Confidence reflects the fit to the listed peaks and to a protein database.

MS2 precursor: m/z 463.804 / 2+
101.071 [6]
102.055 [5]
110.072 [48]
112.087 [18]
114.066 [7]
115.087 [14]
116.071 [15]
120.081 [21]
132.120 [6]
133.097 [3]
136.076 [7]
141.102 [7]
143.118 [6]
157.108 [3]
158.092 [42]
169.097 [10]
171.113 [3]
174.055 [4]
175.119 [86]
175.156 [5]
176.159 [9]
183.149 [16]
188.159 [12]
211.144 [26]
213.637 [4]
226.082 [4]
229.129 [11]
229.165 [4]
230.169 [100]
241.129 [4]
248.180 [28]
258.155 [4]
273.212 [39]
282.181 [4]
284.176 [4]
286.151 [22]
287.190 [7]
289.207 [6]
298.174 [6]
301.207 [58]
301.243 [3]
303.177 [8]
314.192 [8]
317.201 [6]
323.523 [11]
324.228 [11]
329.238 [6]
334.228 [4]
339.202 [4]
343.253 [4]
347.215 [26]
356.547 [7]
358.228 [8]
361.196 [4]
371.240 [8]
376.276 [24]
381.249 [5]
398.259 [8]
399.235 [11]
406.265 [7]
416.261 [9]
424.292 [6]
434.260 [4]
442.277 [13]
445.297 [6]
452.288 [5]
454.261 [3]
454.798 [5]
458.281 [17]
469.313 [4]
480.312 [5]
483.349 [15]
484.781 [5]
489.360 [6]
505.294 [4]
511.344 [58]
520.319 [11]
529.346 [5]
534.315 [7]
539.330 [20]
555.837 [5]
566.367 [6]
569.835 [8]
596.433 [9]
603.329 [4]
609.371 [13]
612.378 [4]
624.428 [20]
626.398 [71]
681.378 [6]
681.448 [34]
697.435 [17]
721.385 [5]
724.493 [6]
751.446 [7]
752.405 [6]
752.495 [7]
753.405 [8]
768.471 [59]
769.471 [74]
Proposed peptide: [TMT6plex]-APLLGAR, confident, 99%
Mods: a TMT 6/10/11-plex tag on the N-terminus; Elemental formula: C39[13C]4H76N11[15N]O10; Matched intensity: 46%; Organism: Homo sapiens; Measured neutral mass: 925.593 Da; Residues whose order the peaks leave open: none
Matched peaks: immonium R-NH3 at 112.087, y1-H2O at 157.108, y1-NH3 at 158.092, y1 at 175.119, y2-NH3 at 229.129, whole tag at 230.169, a1 at 273.212, y3-NH3 at 286.151, b1 at 301.207, y3 at 303.177, int PLL at 324.228, int PLLG at 381.249, b2 at 398.259, y4-NH3 at 399.235, y4 at 416.261, int PLLGA at 452.288, precursor-H2O++ at 454.798, a3 at 483.349, b3 at 511.344, y5 at 529.346, a4 at 596.433, y6-NH3 at 609.371, b4 at 624.428, y6 at 626.398, b5 at 681.448

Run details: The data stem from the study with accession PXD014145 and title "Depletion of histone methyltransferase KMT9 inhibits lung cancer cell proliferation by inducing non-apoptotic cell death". In terms of species, the sample is from Homo sapiens. The sample: strain: A549; material: cells; time: 3 days after transfection; medium: DMEM with 10% fetal calf serum; mixed conditions: siControl and siKMT9alpha knock-down, 4 replicates each. Protease: trypsin. Spectra from Q Exactive, fragmentation method HCD.